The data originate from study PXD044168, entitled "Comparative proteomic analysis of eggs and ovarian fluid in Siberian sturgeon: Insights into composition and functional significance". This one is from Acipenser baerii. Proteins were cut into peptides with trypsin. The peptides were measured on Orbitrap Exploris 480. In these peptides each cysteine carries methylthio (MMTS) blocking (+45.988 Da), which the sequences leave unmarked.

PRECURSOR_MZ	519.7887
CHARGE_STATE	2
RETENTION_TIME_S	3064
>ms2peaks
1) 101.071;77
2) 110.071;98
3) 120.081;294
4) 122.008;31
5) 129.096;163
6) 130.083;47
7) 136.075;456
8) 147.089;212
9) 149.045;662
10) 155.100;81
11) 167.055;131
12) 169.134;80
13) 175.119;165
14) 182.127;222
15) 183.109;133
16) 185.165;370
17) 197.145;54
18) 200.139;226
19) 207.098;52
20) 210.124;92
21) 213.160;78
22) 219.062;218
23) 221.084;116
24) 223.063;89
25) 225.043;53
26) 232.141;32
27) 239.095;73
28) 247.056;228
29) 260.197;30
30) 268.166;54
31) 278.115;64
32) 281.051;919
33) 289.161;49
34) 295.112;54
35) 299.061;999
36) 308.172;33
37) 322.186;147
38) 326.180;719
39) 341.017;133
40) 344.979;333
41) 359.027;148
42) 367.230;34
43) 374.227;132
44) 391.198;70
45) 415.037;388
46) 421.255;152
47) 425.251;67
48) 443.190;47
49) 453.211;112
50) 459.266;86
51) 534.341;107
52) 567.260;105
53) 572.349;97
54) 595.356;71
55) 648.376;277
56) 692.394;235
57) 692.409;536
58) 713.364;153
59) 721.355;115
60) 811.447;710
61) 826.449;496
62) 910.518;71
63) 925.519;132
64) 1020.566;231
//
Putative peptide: QVYNLVFR
Confidence in the match: 0.99
Alternatives: nothing close
Chemical formula: C49H75N13O12 | Error: -2.9 ppm | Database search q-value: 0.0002 | From protein: Complex III subunit 9 (UQCR10, A0AAD8D2T6) | Order taken from the database: none
Identified fragments:
101.071: a1
120.081: immonium F
136.075: immonium Y
175.119: y1
200.139: a2
210.124: b2-H2O
322.186: y2
391.198: b3
421.255: y3
534.341: y4
648.376: y5
811.447: y6
910.518: y7